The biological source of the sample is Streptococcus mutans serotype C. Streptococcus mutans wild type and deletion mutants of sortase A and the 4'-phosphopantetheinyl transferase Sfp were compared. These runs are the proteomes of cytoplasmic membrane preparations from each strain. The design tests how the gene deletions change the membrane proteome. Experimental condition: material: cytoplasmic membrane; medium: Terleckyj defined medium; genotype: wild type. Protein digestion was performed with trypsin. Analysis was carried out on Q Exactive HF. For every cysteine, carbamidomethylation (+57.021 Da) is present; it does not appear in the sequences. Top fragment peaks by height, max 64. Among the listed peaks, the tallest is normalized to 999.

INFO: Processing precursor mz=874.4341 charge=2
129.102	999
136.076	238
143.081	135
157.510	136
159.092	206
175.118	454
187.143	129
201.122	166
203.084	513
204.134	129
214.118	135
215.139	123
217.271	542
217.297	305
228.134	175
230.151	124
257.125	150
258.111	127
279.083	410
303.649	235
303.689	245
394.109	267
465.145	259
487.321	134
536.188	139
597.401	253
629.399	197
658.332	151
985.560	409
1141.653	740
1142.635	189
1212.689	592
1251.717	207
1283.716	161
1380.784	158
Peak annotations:
m/z 487.32: y4
m/z 629.40: y6
m/z 985.56: y9
m/z 1141.65: y11
m/z 1212.69: y12
m/z 1283.72: y13
m/z 279.08: b2
m/z 394.11: b3
m/z 465.15: b4
m/z 536.19: b5
m/z 129.10: y1-H2O
m/z 214.12: AAA internal
m/z 228.13: AGV internal
m/z 257.13: AAN internal
Interpretation: M[+15.9949]MDAAAGVEQVAANIIK
Posterior probability: 0.50
Alternative assignments: MM[+15.9949]DAAAGVEQVAANIIK - 0.40
Protein match: PTS system mannose-specific EIIAB component (IGS65_009095, A0AAX1K2V9); Protein's organism: Streptococcus mutans; Measured neutral mass: 1746.854 Da